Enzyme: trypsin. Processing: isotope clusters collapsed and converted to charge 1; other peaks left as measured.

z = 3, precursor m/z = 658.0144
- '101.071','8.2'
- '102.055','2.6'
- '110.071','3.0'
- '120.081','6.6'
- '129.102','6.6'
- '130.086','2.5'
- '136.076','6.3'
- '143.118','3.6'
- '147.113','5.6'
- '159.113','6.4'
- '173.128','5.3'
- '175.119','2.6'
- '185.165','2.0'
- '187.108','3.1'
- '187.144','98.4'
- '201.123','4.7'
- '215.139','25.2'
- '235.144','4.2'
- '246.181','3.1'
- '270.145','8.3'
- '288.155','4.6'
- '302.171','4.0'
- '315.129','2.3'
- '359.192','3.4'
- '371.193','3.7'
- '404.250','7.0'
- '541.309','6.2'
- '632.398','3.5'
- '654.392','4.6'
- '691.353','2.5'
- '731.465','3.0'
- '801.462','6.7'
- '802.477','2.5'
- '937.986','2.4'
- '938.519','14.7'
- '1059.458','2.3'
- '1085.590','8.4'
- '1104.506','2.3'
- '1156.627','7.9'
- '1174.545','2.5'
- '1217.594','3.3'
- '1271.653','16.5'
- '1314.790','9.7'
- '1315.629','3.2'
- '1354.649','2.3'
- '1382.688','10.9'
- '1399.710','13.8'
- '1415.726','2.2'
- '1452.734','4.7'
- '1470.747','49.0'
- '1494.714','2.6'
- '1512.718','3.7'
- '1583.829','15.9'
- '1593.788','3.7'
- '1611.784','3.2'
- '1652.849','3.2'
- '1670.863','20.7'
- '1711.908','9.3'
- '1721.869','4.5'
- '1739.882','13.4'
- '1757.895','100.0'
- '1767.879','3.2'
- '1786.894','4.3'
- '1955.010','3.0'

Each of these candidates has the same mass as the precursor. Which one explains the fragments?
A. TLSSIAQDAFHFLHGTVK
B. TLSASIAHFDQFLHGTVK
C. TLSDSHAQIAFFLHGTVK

Chosen: A (TLSSIAQDAFHFLHGTVK). Count of matched b and y ions: 17 for A, 11 for B and 10 for C.

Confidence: very strong
Ion assignments: immonium Q at 101.071, immonium H at 110.071, immonium F at 120.081, y(1)-H2O at 129.102, y(1)-NH3 at 130.086, y(1) at 147.113, LS-CO internal at 173.128, a(2) at 187.144, LS internal at 201.123, b(2) at 215.139, y(2) at 246.181, LSS-H2O internal at 270.145, LSS internal at 288.155, b(3) at 302.171, AQD internal at 315.129, SSIA internal at 359.192, b(4)-H2O at 371.193, y(4) at 404.250, y(5) at 541.309, y(6) at 654.392, y(12)-H2O 2+ at 691.353, y(7) at 801.462, y(8) at 938.519, y(9) at 1085.590, y(10) at 1156.627, y(11) at 1271.653, y(12)-NH3 at 1382.688, y(12) at 1399.710, y(13)-H2O at 1452.734, y(13) at 1470.747, y(14) at 1583.829, y(15)-H2O at 1652.849, y(15) at 1670.863, y(16)-H2O at 1739.882, y(16) at 1757.895